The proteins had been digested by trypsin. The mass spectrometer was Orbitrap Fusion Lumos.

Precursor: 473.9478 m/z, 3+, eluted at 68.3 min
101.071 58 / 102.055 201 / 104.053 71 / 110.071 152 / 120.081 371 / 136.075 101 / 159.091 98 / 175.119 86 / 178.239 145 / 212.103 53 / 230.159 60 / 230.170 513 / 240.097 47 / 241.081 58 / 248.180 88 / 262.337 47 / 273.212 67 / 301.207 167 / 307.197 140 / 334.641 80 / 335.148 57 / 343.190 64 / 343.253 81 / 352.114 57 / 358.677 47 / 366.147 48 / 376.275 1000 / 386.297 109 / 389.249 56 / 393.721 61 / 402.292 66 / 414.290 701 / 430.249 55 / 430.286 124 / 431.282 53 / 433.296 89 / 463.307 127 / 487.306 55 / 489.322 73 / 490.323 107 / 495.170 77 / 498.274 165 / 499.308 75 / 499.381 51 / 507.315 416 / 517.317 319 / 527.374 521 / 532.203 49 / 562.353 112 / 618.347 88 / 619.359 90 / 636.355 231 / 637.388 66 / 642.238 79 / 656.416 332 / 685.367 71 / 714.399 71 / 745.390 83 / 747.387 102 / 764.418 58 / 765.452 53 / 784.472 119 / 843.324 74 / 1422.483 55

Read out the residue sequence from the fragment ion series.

The neutral mass calculated from the precursor m/z 473.9478 and charge 3+ is 1418.822 Da.

y ions read from the C-terminal end; the starting point is water plus a proton (19.018):
y1 376.275: +357.257 = K(+229.16)
y2 507.315: +131.040 = M
y3 636.355: +129.040 = E
y4 764.418: +128.063 = Q
What remains between the final y ion and the whole peptide (MH+)? 655.41 = a gap of unknown composition

b ladder, read from the N-terminal end, beginning with a proton (1.007):
b1 301.207: +300.200 = A with the terminal +229.16
b2 414.290: +113.083 = L/I
b3 527.374: +113.084 = L/I
b4 656.416: +129.042 = E
b5 784.472: +128.056 = Q
How far from the last b ion to MH+ minus water? 617.35 = a gap of unknown composition

Assigned peptide [TMT6plex]-ALIEQEMK[TMT6plex], theoretical mass 1418.821 Da. The masses do not tell L from I, so that choice is not read from the ladders.

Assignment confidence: very high, 99%
Interpreted peaks:
* 101.071 = imm(Q)
* 102.055 = imm(E)
* 104.053 = imm(M)
* 230.170 = tag ion
* 273.212 = a1
* 301.207 = b1
* 376.275 = y1
* 386.297 = a2
* 414.290 = b2
* 499.381 = a3
* 507.315 = y2
* 527.374 = b3
* 618.347 = y3-H2O
* 636.355 = y3
* 656.416 = b4
* 747.387 = y4-NH3
* 764.418 = y4
* 784.472 = b5